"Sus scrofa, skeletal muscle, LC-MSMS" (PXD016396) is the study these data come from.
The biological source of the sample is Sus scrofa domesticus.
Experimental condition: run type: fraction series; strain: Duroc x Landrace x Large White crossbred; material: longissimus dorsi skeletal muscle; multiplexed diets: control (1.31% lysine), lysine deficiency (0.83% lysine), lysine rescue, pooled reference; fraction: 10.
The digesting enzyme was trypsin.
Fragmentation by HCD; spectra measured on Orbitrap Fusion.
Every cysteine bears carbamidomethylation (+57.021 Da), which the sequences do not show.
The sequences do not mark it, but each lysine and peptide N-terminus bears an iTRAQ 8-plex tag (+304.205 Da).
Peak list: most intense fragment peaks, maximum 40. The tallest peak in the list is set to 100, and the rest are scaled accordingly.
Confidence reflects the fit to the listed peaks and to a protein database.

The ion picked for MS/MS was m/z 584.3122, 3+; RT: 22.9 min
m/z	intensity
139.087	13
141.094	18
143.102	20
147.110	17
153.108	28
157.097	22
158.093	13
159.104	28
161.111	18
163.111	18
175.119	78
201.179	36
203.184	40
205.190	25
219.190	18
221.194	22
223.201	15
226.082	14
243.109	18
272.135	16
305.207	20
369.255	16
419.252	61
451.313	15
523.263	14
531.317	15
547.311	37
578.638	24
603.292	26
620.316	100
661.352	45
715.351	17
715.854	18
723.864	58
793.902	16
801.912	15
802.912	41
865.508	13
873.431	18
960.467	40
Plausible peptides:
* NQNLSNRPSFNR (0.99)
Formula: C66[13C]7H119N26[15N]O23 | Share of listed intensity explained: 45% | Bond coverage: 6 of 11 | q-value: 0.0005 | Source protein: Myozenin-1 (MYOZ1, Q4PS85) | Measured neutral mass: 1749.915 Da | Termini: one end was not made by the enzyme
Peak identities: 158.093 y1-NH3 | 175.119 y1 | 243.109 int QN | 272.135 y2-NH3 | 419.252 b1 | 523.263 y4 | 547.311 b2 | 578.638 p-NH3+++ | 603.292 y5-NH3 | 620.316 y5 | 661.352 b3 | 873.431 y7-NH3 | 960.467 y8-NH3